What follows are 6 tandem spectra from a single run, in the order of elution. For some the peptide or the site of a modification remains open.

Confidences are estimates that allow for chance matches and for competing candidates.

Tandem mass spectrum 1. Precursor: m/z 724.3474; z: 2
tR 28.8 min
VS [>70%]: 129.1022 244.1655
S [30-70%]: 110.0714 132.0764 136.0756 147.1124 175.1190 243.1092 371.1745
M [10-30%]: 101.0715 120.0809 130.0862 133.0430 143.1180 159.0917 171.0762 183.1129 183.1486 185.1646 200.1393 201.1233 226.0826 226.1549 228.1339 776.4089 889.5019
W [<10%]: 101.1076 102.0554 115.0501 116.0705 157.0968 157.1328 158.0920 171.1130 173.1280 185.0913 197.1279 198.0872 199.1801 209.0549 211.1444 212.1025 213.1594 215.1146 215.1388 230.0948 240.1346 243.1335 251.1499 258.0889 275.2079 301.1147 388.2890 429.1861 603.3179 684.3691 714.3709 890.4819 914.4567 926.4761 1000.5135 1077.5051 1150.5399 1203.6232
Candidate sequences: {"C[+57.0215]PLYEAN[+0.9840]GQAVPK": "strong"}
Elemental formula: C63H98N16O21S
Monoisotopic mass: 1446.6813 Da
Mass error: -0.7 ppm
Matched intensity: 42%
Backbone bonds with an ion: 6 of 12
Source protein: Lysine-specific histone demethylase 1A (KDM1A, O60341)
Fragment assignments: 101.07 -> imm Q; 101.11 -> imm K; 102.06 -> imm E; 129.10 -> y1-18; 130.09 -> y1-17; 133.04 -> a1; 136.08 -> imm Y; 147.11 -> y1; 226.15 -> y2-18; 230.09 -> a2; 244.17 -> y2; 258.09 -> b2; 301.11 -> N[+0.9840]GQ internal; 371.17 -> b3; 714.37 -> y7; 914.46 -> y9; 1077.51 -> y10

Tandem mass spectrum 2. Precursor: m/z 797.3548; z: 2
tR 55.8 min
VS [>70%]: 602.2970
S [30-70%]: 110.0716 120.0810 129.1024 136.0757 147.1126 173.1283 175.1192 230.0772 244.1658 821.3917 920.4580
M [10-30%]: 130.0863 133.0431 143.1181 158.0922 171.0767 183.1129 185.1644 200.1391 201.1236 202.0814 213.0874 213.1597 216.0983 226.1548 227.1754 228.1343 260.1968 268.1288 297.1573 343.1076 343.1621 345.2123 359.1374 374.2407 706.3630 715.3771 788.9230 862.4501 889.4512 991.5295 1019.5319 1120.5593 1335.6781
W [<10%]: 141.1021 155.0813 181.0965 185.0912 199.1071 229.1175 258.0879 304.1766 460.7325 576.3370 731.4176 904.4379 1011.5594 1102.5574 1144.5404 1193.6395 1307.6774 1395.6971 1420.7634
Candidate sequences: {"[+57.0215]-GDLNDC[+57.0215]FIPC[+57.0215]TPK": "moderate"}
Fragment assignments: 120.08 -> imm F; 129.10 -> y1-18; 130.09 -> y1-17; 133.04 -> imm C(cam); 147.11 -> y1; 202.08 -> a2; 226.15 -> y2-18; 230.08 -> b2; 244.17 -> y2; 343.16 -> b3; 345.21 -> y3; 359.14 -> PC[+57.0215]T internal; 602.30 -> y5; 715.38 -> y6; 862.45 -> y7

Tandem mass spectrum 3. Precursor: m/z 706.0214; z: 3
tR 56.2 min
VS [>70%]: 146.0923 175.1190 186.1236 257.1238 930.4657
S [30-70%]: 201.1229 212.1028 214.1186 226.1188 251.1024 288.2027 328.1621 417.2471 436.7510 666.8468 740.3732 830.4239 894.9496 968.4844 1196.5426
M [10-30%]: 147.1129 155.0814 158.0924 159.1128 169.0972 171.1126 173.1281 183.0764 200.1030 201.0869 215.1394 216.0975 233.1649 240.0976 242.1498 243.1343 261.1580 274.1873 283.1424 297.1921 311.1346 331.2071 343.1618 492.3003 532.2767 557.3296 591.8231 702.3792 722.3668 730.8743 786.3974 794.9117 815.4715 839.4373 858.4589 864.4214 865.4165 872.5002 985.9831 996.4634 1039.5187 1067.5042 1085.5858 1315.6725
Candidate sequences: {"[+57.0215]-AQAEAQQPTFDALRDELR": "moderate"}
Fragment assignments: 158.09 -> y1-17; 175.12 -> y1; 183.08 -> AE-18 internal; 200.10 -> QA internal; 201.09 -> AE internal; 215.14 -> EL-28 internal; 226.12 -> QP internal; 240.10 -> b2-17; 243.13 -> EL internal; 257.12 -> b2; 288.20 -> y2; 311.13 -> b3-17; 328.16 -> b3; 417.25 -> y3; 436.75 -> y7(2+); 532.28 -> y4; 666.85 -> y11(2+); 722.37 -> y12-17(2+); 730.87 -> y12(2+); 786.40 -> y13-17(2+); 794.91 -> y13(2+); 830.42 -> y14(2+); 872.50 -> y7; 894.95 -> y15(2+); 930.47 -> y16(2+); 985.98 -> y17-17(2+); 1315.67 -> y11-17

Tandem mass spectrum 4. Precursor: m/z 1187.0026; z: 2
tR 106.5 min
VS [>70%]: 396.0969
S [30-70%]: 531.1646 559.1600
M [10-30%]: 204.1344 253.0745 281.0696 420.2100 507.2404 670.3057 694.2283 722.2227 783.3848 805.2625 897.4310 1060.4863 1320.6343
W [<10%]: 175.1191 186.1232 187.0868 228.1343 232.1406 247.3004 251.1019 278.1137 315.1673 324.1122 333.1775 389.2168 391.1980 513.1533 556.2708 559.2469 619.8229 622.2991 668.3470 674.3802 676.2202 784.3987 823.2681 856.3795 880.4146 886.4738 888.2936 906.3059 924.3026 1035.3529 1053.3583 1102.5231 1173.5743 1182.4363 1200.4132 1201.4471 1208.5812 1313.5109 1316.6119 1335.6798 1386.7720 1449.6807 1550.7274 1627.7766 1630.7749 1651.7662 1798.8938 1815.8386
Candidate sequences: {"C[+39.9949]HDYYTTEFLYNLYSSEGK": "moderate"}
Fragment assignments: 186.12 -> y2-18; 204.13 -> y2; 228.13 -> NL internal; 251.10 -> YS internal; 253.07 -> a2; 278.11 -> YN internal; 281.07 -> b2; 315.17 -> y3-18; 333.18 -> y3; 391.20 -> LYN internal; 396.10 -> b3; 420.21 -> y4; 507.24 -> y5; 531.16 -> a4; 559.16 -> b4; 670.31 -> y6; 694.23 -> a5; 722.22 -> b5; 783.38 -> y7; 805.26 -> b6-18; 823.27 -> b6; 880.41 -> y8-17; 897.43 -> y8; 906.31 -> b7-18; 924.30 -> b7; 1035.35 -> b8-18; 1053.36 -> b8; 1060.49 -> y9; 1173.57 -> y10; 1182.44 -> b9-18; 1200.41 -> b9; 1313.51 -> b10; 1320.63 -> y11; 1449.68 -> y12; 1550.73 -> y13; 1651.77 -> y14

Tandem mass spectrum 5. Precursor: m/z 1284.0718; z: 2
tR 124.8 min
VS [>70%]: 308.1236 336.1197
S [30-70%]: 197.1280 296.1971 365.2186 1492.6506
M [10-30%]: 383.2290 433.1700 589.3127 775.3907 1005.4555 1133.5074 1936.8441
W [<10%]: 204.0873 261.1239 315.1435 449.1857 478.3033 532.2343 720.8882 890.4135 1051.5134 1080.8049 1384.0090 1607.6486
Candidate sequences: {"[+57.0215]-DYPVVSIEDPFDQDDWGAWQK": "moderate"}
Fragment assignments: 197.13 -> PV internal; 261.12 -> YP internal; 296.20 -> PVV internal; 308.12 -> a2; 315.14 -> WQ internal; 336.12 -> b2; 383.23 -> PVVS internal; 433.17 -> b3; 532.23 -> b4; 589.31 -> y5; 775.39 -> y6; 890.41 -> y7; 1005.46 -> y8; 1133.51 -> y9; 1492.65 -> y12; 1607.65 -> y13; 1936.84 -> y16

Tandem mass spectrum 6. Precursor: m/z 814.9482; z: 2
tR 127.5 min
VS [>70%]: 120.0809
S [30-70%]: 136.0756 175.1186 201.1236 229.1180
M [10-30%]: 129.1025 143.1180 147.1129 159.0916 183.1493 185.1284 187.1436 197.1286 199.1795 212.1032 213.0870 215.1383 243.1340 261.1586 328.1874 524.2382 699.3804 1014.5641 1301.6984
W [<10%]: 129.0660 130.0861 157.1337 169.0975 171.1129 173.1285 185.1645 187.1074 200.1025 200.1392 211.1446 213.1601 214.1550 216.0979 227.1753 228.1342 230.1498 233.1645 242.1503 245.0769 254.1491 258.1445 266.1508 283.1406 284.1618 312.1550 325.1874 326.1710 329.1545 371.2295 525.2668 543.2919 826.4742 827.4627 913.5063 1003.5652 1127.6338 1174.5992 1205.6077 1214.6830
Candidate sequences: {"DLVSSLTSGLLTIGD[-18.0106]R": "strong"}
Elemental formula: C70H121N19O25
Monoisotopic mass: 1627.8781 Da
Mass error: +2.3 ppm
Matched intensity: 29%
Backbone bonds with an ion: 10 of 15
Source protein: ATP-citrate synthase (ACLY, P53396)
Fragment assignments: 175.12 -> y1; 201.12 -> a2; 229.12 -> b2; 258.14 -> SGL internal; 328.19 -> b3; 329.15 -> y3; 371.23 -> SGLL internal; 543.29 -> y5; 826.47 -> y8; 913.51 -> y9; 1014.56 -> y10; 1127.63 -> y11; 1214.68 -> y12; 1301.70 -> y13

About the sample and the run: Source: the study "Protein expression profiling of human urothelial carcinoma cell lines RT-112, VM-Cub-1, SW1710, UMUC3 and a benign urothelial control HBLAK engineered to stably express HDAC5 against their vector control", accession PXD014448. The biological source of the sample is Homo sapiens. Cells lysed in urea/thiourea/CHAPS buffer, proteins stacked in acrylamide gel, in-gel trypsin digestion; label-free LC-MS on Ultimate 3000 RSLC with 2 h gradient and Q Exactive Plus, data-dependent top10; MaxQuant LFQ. Sample details: strain: RT-112; material: cultured cells; genotype: HDAC5 overexpression (lentiviral); health: urothelial carcinoma; medium: DMEM GlutaMAX with 10% fetal calf serum. Digestion protease: trypsin. Which fragmentation method? HCD.